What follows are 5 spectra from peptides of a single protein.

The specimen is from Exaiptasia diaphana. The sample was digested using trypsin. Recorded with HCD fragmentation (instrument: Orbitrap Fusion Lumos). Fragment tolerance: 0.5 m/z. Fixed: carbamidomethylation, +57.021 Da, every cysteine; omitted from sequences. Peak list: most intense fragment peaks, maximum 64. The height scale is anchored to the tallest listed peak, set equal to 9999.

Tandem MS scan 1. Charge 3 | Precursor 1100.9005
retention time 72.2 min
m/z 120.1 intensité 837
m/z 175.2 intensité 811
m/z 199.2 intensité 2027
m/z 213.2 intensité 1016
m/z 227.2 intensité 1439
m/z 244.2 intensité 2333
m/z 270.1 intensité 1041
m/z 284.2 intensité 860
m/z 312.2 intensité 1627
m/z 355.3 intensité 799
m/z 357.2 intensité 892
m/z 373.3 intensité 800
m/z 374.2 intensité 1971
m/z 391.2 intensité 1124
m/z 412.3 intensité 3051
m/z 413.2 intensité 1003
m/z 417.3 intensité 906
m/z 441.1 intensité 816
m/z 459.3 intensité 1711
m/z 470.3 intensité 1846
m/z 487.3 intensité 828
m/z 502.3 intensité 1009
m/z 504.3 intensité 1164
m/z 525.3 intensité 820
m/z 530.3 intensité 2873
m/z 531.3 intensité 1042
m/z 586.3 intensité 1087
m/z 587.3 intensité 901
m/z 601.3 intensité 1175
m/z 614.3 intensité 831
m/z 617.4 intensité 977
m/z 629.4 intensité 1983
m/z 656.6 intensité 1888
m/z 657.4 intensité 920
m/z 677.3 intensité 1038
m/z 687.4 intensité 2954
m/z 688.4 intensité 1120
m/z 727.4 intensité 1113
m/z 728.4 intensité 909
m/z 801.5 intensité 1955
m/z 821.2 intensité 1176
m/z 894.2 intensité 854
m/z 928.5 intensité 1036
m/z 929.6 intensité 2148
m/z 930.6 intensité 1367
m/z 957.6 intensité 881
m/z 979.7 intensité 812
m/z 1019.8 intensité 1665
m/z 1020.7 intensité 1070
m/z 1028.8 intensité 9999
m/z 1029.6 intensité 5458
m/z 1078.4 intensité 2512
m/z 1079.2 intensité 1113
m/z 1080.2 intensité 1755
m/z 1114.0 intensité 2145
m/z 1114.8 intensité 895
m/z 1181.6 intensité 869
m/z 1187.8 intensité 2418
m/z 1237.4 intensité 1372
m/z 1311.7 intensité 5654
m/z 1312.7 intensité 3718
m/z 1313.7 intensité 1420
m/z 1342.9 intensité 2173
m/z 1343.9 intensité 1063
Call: LLQDM[Oxidation]PDVFAVPTAFGGTLPDGIKNPLNTSR (confident)
Assignments:
y1 175.2
y6 687.4
y7 801.5
y8 929.6
y12 1311.7
y12++ 656.6
y17++ 894.2
y20++ 1028.8
y21++ 1078.4
y26++ 1342.9
b2 227.2
b3 355.3
b4 470.3
b5 617.4
b8 928.5
y2-H2O 244.2
y4-H2O 459.3
a2 199.2
Imm-F 120.1
y6 isotope 688.4
y8 isotope 930.6
y12 isotope 1312.7

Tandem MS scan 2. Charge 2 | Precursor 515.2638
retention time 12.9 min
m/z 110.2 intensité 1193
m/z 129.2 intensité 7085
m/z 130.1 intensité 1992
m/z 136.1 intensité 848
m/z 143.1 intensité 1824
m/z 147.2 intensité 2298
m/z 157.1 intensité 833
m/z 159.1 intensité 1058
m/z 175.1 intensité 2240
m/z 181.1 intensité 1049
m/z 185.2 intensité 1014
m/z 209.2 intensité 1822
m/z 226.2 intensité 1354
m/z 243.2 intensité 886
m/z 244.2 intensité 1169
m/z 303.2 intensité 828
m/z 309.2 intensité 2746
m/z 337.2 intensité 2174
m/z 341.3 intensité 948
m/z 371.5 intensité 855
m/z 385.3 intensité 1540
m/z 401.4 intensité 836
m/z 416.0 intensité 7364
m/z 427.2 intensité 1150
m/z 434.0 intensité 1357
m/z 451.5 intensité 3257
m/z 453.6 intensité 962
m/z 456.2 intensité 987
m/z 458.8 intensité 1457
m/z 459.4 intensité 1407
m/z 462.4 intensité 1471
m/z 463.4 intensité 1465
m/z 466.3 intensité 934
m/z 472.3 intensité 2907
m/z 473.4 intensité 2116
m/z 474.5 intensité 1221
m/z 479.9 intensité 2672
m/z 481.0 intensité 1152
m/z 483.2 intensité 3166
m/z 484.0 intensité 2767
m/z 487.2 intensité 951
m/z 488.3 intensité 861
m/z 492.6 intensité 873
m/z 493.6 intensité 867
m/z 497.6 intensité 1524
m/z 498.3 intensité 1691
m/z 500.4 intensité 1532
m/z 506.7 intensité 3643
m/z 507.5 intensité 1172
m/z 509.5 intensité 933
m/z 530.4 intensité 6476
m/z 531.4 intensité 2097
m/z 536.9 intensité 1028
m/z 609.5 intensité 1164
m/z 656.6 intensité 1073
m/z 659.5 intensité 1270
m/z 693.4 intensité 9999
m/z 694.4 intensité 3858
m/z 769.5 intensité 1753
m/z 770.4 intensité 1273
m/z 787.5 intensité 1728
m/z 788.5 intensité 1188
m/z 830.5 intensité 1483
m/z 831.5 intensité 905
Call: GAAHYGGLQR (confident)
Assignments:
y1 175.1
y2 303.2
y5 530.4
y6 693.4
y7 830.5
y7++ 416.0
y8++ 451.5
b2 129.2
b4 337.2
b5 500.4
y1-H2O 157.1
a4 309.2
precursor-H2O++ 506.7
Imm-H 110.2
Imm-Y 136.1
y5 isotope 531.4
y6 isotope 694.4
y7 isotope 831.5

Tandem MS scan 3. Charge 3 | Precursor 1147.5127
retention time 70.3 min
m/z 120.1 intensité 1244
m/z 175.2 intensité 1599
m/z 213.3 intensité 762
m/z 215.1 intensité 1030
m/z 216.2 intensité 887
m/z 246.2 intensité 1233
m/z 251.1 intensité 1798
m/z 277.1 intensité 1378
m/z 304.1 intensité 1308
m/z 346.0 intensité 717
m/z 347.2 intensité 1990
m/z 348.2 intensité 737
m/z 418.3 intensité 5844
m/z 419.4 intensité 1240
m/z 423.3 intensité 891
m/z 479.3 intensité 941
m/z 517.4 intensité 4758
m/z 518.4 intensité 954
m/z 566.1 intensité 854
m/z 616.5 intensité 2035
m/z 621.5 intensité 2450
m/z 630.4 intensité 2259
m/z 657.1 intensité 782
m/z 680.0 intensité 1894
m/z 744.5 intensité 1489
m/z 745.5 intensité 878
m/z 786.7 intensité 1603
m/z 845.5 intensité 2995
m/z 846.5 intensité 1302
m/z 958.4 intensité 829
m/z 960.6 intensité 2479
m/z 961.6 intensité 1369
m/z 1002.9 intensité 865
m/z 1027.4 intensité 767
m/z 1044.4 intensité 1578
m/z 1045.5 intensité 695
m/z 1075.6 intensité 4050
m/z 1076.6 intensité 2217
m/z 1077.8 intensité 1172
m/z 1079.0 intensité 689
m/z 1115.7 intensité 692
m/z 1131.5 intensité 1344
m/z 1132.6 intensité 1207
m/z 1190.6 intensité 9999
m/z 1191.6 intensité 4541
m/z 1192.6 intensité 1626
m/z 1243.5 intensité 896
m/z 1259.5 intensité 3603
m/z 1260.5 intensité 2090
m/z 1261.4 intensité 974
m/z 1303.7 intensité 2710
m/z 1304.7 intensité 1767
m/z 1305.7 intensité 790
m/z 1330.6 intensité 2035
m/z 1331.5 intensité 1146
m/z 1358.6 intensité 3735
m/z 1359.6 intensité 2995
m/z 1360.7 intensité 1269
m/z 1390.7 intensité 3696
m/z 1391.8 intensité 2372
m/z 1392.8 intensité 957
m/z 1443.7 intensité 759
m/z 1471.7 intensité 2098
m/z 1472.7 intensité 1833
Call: DYDSYRDESQVITSDFESLDDDTQVVATAR (confident)
Assignments:
y1 175.2
y2 246.2
y3 347.2
y4 418.3
y5 517.4
y6 616.5
y7 744.5
y8 845.5
y8++ 423.3
y9 960.6
y10 1075.6
y11 1190.6
y12 1303.7
y13 1390.7
b8 1044.4
b9 1131.5
b10 1259.5
b10++ 630.4
b11 1358.6
b11++ 680.0
b12 1471.7
b8-NH3 1027.4
a2 251.1
a12 1443.7
Imm-F 120.1
y4 isotope 419.4
y5 isotope 518.4
y7 isotope 745.5
y8 isotope 846.5
b8 isotope 1045.5
y10 isotope 1076.6
b9 isotope 1132.6
y11 isotope 1191.6
b10 isotope 1260.5
y12 isotope 1304.7
b11 isotope 1359.6
y13 isotope 1391.8
b12 isotope 1472.7

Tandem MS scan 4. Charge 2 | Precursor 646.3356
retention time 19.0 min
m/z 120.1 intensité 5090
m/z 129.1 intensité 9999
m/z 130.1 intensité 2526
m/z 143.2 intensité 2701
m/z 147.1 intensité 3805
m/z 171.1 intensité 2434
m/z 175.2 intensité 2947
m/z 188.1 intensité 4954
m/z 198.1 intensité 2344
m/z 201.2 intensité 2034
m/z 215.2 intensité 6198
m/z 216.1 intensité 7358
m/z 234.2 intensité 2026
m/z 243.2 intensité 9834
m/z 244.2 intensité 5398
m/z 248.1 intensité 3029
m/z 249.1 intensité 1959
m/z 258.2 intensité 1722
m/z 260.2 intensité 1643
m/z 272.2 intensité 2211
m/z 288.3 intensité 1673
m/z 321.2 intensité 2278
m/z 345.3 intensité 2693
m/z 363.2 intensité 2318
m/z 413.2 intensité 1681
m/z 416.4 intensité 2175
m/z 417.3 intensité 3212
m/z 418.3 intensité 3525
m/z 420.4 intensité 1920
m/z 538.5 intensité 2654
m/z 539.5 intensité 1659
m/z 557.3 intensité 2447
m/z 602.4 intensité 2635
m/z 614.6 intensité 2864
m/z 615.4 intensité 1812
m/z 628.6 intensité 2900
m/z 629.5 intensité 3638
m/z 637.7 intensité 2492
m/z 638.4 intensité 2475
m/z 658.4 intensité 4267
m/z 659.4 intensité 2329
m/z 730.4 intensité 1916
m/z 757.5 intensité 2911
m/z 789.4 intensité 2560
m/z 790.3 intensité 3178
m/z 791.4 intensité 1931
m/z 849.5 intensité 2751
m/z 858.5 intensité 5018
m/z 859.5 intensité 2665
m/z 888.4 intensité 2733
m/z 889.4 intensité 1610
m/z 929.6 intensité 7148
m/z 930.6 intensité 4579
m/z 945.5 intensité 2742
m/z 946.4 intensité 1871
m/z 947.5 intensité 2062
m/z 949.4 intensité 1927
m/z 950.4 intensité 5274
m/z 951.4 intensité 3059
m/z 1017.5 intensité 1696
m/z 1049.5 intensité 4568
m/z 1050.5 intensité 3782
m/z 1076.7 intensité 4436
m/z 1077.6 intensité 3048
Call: NTFATVTHVSSK (confident)
Assignments:
y1 147.1
y2 234.2
y3 321.2
y4 420.4
y5 557.3
y6 658.4
y7 757.5
y8 858.5
y9 929.6
y10 1076.7
b2 216.1
b3 363.2
y1-H2O 129.1
b2-H2O 198.1
b3-H2O 345.3
b4-NH3 417.3
a2 188.1
Imm-F 120.1
y6 isotope 659.4
y8 isotope 859.5
y9 isotope 930.6
y10 isotope 1077.6

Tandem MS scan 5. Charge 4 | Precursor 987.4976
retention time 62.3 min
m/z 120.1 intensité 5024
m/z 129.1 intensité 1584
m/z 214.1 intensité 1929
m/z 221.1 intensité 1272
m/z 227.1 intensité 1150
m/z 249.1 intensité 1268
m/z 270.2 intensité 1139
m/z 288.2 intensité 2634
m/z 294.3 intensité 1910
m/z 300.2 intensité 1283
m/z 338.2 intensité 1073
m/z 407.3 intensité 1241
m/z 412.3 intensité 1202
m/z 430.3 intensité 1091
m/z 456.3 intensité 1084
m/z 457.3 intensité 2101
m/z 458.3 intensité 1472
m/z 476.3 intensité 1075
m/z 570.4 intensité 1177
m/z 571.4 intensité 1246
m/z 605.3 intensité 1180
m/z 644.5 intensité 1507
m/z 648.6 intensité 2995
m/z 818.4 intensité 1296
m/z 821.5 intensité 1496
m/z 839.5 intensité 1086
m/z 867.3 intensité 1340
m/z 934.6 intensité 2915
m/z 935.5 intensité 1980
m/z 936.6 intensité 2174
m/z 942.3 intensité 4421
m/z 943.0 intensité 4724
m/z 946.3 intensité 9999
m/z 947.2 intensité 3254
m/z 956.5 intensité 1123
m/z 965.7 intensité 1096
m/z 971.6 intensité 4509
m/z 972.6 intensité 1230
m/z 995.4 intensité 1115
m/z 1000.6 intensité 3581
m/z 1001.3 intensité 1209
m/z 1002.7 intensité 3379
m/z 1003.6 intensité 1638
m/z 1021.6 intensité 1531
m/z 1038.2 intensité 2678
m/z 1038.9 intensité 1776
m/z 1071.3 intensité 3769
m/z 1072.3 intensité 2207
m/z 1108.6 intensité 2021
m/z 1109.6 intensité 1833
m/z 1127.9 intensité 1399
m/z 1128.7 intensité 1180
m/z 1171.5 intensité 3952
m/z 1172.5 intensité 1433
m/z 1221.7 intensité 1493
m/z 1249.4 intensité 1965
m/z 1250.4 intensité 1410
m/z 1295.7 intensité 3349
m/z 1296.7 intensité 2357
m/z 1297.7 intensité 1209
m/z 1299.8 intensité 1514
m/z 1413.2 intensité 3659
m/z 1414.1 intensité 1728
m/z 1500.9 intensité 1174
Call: GTFTSEGGVLSSPETGVSIHIPQGAIEPNKEQEIYFK (confident)
Assignments:
y2 294.3
y3 457.3
y4 570.4
y7 956.5
y10 1295.7
y10++ 648.6
y16++ 946.3
y17++ 1002.7
y18++ 1071.3
y19++ 1127.9
y20++ 1171.5
y22++ 1249.4
y23++ 1299.8
y25+++ 942.3
y26+++ 971.6
y27+++ 1000.6
y28+++ 1038.2
b4 407.3
y1-H2O 129.1
b3-H2O 288.2
b5-H2O 476.3
b6-H2O 605.3
b9-H2O 818.4
Imm-F 120.1
y10 isotope 1296.7

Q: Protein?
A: Tight junction protein ZO-1-like (A0A913X555).